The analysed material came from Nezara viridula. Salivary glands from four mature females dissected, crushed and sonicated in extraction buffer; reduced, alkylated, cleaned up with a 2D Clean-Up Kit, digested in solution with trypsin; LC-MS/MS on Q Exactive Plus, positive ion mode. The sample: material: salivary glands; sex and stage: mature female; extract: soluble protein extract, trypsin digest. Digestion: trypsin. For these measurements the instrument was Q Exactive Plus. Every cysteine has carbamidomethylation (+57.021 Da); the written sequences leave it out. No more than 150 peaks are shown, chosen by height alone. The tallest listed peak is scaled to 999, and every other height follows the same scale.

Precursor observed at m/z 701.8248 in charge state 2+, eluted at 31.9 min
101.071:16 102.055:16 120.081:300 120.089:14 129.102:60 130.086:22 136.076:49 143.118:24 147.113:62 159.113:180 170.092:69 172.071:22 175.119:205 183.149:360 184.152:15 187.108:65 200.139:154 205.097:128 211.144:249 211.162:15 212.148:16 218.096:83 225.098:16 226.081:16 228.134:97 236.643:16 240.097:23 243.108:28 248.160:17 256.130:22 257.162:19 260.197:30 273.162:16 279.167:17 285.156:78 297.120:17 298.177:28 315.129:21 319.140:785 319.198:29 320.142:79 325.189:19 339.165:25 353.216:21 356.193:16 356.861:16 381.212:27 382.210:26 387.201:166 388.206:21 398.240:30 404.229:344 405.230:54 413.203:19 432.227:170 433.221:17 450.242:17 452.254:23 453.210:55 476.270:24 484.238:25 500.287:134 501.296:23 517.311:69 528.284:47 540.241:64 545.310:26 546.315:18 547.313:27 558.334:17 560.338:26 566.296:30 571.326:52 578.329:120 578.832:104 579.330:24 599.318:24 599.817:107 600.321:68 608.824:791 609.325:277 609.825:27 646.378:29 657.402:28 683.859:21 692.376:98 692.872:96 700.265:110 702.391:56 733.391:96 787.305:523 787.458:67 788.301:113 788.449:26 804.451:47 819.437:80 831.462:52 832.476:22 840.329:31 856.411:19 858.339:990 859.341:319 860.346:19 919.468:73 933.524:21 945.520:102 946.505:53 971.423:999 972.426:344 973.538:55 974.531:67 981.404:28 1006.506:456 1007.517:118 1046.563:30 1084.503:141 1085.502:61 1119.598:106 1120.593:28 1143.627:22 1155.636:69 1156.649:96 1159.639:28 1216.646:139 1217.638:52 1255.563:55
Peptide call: FGNILASCSYDR
Reliability: 99%
Close rivals: -
Modified residues: only the fixed ones
Formula: C60H91N17O20S
Monoisotopic mass: 1401.6347 Da
Matched intensity: 51%
Bond coverage: 9 of 11
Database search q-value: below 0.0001
Protein: Protein SEC13 homolog (NEZAVI_LOCUS11770, A0A9P0MUM3)
Position in protein: 70-81
Species: Nezara viridula
Order not shown by the fragments: S7-C8, Y10-D11
Ions assigned:
| m/z | ion |
|---|---|
| 175.119 | y1 |
| 453.210 | y3 |
| 540.241 | y4 |
| 787.305 | y6 |
| 858.339 | y7 |
| 971.423 | y8 |
| 1084.503 | y9 |
| 1255.563 | y11 |
| 205.097 | b2 |
| 319.140 | b3 |
| 432.227 | b4 |
| 545.310 | b5 |
| 840.329 | y7-H2O |
| 528.284 | b5-NH3 |
| 599.318 | b6-NH3 |
| 404.229 | a4 |
| 517.311 | a5 |
| 172.071 | int. GN |
| 200.139 | int. NI-CO |
| 228.134 | int. NI |
| 285.156 | int. GNI |
| 398.240 | int. GNIL |
| 120.081 | imm(F) |
| 136.076 | imm(Y) |
| 320.142 | b3 iso1 |
| 405.230 | a4 iso1 |
| 546.315 | b5 iso1 |
| 788.301 | y6 iso1 |
| 859.341 | y7 iso1 |
| 860.346 | y7 iso2 |
| 972.426 | y8 iso1 |
| 1085.502 | y9 iso1 |
Looks chimeric with: SVPLSDASVASELK/2 at m/z 701.88, with y1 147.113, b2 187.108, y2 260.197, y4 476.270, y6 646.378, y9 919.468, y10 1006.506, y12 1216.646